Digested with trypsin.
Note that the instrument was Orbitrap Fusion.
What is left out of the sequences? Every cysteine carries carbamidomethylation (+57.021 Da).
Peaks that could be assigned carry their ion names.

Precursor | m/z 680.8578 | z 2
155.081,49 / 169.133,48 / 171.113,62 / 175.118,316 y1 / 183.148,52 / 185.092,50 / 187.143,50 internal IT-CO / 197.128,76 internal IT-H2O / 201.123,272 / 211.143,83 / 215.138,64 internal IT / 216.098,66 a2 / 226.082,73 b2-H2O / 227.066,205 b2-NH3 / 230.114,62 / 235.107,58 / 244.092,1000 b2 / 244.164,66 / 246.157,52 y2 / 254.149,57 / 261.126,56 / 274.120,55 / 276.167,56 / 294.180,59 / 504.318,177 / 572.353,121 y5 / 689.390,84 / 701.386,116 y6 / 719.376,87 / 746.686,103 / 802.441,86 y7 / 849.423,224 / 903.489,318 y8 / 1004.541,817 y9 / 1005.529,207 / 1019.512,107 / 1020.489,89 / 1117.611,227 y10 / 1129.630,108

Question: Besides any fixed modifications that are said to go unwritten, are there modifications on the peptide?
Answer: Modifications to report: none.

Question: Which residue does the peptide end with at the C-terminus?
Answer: Arginine, i.e. R.

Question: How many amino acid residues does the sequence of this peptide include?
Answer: Length: 12 residues.

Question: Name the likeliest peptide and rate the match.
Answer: {"DQITTTEVNIAR": "very high, 99%"}

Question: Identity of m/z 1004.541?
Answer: The signal at m/z 1004.541 is annotated y9: the last 9 residues (TTTEVNIAR), charge 1+.

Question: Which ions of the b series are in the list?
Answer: b2.